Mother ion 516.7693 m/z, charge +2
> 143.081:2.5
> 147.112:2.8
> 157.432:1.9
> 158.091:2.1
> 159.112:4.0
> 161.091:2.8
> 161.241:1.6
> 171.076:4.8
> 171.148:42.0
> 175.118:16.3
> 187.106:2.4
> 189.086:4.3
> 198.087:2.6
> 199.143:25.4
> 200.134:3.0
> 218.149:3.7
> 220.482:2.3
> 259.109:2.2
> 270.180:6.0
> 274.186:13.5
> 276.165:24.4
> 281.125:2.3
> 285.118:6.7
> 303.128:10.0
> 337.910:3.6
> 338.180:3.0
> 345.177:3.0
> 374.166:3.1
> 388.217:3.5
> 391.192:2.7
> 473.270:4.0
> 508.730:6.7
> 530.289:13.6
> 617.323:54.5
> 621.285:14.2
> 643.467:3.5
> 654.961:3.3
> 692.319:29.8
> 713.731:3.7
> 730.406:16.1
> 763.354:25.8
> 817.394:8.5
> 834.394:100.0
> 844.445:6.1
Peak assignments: 147.112 -> y1 +K | 218.149 -> y2 +A | 473.270 -> y5 +PGT | 530.289 -> y6 +G | 617.323 -> y7 +S | 730.406 -> y8 +I | 844.445 -> y9 +N | 189.086 -> b2 +ST | 303.128 -> b3 +N | 171.076 -> b2-18 | 285.118 -> b3-18 | 161.091 -> a2
Assignment: STNISGPGTAK - 0.99
PTMs: none
Molecular formula: C42H73N13O17
Calculated mass: 1031.5247 Da
Precursor mass error: -0.7 ppm
Matched intensity: 26%
Measured neutral mass: 1031.524 Da

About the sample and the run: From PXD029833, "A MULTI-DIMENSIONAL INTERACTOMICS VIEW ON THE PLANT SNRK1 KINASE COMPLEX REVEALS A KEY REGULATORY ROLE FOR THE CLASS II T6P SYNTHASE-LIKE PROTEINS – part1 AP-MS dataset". The biological material was derived from Arabidopsis thaliana. The study maps the protein interaction landscape of the plant SnRK1 kinase complex in Arabidopsis. This part holds affinity purification–mass spectrometry runs of GSrhino-tagged SnRK1 subunits and interactors, expressed in cell cultures or seedlings, with some experiments using DSP cross-linking or digitonin. The sample was digested using trypsin.